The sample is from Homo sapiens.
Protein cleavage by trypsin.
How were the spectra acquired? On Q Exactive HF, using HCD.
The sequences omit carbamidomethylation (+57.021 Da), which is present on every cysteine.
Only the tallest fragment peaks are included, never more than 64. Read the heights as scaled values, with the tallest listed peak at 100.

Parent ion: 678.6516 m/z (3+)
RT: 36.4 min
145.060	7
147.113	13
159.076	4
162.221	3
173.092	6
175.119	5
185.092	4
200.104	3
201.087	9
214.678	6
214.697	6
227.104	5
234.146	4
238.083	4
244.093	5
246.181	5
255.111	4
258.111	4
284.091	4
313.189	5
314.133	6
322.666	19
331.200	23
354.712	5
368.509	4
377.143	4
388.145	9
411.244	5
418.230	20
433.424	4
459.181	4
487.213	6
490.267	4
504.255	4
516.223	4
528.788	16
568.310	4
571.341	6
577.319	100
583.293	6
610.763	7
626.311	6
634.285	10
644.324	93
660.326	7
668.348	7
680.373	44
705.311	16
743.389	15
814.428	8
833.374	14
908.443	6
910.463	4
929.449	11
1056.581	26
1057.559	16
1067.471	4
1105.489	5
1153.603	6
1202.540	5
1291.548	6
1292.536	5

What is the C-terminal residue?
K, that is, lysine.

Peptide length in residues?
19 amino acid residues.

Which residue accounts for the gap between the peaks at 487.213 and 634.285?
The separation is 147.072, consistent with phenylalanine (F) at residue mass 147.068.

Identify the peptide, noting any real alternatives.
KENDFAQSGQDAVPESPSK
Conf.: 0.99

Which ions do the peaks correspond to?
147.113: y1 | 234.146: y2 | 331.200: y3 | 418.230: y4 | 644.324: y6 | 322.666: y6^2 | 743.389: y7 | 814.428: y8 | 929.449: y9 | 487.213: b4 | 634.285: b5 | 705.311: b6 | 833.374: b7 | 1105.489: b10 | 610.763: b11^2 | 1291.548: b12 | 313.189: y3-H2O | 626.311: y6-H2O | 145.060: int(SG) | 185.092: int(SP) | 200.104: int(AQ) | 227.104: int(PE) | 244.093: int(EN) | 314.133: int(PES) | 377.143: int(NDF) | 388.145: int(SGQD)

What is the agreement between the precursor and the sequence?
Theoretical m/z 678.6519; mass error -0.4 ppm.

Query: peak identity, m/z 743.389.
mz=743.389; ion=y7; description=the last 7 residues (VPESPSK), charge 1+